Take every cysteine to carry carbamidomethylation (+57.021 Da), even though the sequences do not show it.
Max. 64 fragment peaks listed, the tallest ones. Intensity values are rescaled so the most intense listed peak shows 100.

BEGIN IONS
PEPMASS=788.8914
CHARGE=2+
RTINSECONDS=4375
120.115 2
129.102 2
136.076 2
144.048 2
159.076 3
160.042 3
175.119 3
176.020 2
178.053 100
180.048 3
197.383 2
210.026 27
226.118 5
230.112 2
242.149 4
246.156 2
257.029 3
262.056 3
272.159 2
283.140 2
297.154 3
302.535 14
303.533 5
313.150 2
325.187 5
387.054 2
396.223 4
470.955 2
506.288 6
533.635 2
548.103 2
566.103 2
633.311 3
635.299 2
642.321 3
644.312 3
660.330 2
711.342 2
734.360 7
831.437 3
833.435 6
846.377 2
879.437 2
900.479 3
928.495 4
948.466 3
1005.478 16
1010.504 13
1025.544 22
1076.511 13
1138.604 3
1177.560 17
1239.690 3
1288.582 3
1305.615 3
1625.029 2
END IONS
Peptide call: SAIQTAGDVTQMQAR
Certainty: confident
Modified residues: none | Elemental formula: C63H109N21O24S | Precursor mass error: +0.5 ppm | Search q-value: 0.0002 | Observed mass: 1575.768 Da | Order taken from the database: S1-A2, Q11-Q13
Ion assignments:
ion	m/z
b2	159.076
y1	175.119
internal-TAG	230.112
y2	246.156
b3	272.159
y5	633.311
y12-H2O++	644.312
y6	734.360
y7	833.435
y8	948.466
y9	1005.478
y10	1076.511
y11	1177.560
y12-NH3	1288.582
y12	1305.615

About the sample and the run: The material is from Arabidopsis thaliana. Immunoprecipitation and mass spectrometry of Pol IV complexes from Arabidopsis flowers. NRPD1-3xFLAG variants (wild type, CYC to AAA, YPMF to AAAA) were expressed in nrpd1-3 mutants to test association with CLSY proteins. Non-transgenic wild type controls were used for CLSY IPs. Recorded for this sample: material: flowers, immunoprecipitated. The sample was digested using trypsin. Note that the instrument was Q Exactive.